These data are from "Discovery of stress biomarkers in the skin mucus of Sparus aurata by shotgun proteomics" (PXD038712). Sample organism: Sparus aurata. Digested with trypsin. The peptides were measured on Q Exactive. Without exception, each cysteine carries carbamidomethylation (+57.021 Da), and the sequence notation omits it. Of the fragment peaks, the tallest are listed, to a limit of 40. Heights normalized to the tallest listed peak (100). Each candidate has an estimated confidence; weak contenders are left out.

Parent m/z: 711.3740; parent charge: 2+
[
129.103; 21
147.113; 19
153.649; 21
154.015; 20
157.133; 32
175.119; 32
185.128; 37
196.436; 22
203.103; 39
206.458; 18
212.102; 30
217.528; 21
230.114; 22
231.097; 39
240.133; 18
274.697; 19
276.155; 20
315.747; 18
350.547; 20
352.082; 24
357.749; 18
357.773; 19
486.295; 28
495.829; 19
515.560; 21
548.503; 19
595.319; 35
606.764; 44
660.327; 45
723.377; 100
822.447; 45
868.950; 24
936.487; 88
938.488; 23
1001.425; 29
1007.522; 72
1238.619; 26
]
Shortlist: {"ALTEANVQYASVR": "99%"}
PTMs: none
Molecular formula: C61H100N18O21
Theoretical neutral mass: 1420.7310 Da
Mass error: +1.7 ppm
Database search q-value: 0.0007
Taxon: Sparus aurata
Observed mass: 1420.733 Da
Stretches of unproven order: A1-L2, T3-E4, Y9-V12
What each peak is: 157.133 = a_2, 175.119 = y_1, 185.128 = b_2, 595.319 = y_5, 723.377 = y_6, 822.447 = y_7, 936.487 = y_8, 1007.522 = y_9